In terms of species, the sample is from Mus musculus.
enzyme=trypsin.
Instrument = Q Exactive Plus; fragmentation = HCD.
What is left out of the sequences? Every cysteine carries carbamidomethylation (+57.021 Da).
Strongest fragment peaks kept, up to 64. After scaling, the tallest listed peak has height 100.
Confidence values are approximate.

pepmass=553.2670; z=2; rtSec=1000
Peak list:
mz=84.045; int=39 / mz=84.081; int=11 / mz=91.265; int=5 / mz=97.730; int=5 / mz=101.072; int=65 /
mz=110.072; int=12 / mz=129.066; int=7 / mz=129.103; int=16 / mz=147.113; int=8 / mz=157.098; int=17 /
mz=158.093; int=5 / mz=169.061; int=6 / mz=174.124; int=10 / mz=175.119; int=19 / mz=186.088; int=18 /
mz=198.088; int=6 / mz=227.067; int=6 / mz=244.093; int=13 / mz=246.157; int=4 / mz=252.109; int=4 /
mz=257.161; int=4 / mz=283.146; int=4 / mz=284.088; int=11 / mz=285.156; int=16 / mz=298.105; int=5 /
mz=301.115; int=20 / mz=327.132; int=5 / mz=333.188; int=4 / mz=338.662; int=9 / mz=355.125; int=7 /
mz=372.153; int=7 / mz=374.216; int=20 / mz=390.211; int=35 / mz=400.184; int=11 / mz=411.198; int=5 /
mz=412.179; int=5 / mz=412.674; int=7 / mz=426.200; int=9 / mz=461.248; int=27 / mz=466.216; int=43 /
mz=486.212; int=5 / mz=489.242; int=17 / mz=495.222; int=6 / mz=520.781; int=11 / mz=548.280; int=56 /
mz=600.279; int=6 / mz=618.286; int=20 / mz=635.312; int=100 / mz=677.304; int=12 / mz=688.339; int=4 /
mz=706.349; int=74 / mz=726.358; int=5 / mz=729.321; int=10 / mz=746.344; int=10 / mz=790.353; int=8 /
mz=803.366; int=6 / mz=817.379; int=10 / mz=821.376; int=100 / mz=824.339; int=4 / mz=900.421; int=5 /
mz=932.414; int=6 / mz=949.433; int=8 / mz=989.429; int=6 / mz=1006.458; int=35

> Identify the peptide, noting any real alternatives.
VGQDASSAGSAR
Confidence: 99%
Other possibilities: none found

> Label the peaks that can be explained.
imm. Q-NH3	84.045
imm. Q	101.072
int. AG	129.066
a2	129.103
b2	157.098
y1-NH3	158.093
y1	175.119
int. GQ	186.088
int. QD	244.093
y2	246.157
a3	257.161
b3	285.156
int. GQD	301.115
y3	333.188
int. GQDA	372.153
y4	390.211
b4	400.184
y5	461.248
y10-H2O 2+	466.216
y11-NH3 2+	495.222
y6	548.280
y7-NH3	618.286
y7	635.312
y8-H2O	688.339
y8	706.349
y9-H2O	803.366
y9	821.376
y10-NH3	932.414
y10	949.433
y11-NH3	989.429
y11	1006.458